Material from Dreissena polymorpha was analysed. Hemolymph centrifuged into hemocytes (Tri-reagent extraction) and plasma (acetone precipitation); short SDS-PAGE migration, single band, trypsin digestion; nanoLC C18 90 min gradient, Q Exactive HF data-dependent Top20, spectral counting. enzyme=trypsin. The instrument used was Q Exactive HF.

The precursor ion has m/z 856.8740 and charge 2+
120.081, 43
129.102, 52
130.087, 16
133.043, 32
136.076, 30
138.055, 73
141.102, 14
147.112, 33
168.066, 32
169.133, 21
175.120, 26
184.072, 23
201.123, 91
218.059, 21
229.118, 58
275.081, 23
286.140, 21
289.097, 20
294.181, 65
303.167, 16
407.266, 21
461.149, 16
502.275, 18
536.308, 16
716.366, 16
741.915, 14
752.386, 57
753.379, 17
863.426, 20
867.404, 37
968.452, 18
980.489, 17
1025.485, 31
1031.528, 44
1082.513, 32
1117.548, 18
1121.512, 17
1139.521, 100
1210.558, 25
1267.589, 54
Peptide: DLGC(cam)GAGGGTN(deam)SEEIFK, 98%
PTMs: carbamidomethylation on C4 and deamidation on N11
Precursor mass error: -1.4 ppm
Matched intensity: 69%
Cleavages seen: 14 of 16
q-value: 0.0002
Neutral mass: 1711.733 Da
Order not shown by the fragments: D1-L2, S12-E13
Assignments:
mz,ion
147.11,y1
294.18,y2
407.27,y3
536.31,y4
752.39,y6
867.40,y7
968.45,y8
1025.49,y9
1082.51,y10
1139.52,y11
1210.56,y12
1267.59,y13
229.12,b2
286.14,b3
129.10,y1-H2O
130.09,y1-NH3
1121.51,y11-H2O
201.12,a2
218.06,int. GC(cam)
275.08,int. GC(cam)G
289.10,int. C(cam)GA
461.15,int. N(deam)SEE
120.08,Imm-F
133.04,Imm-C(cam)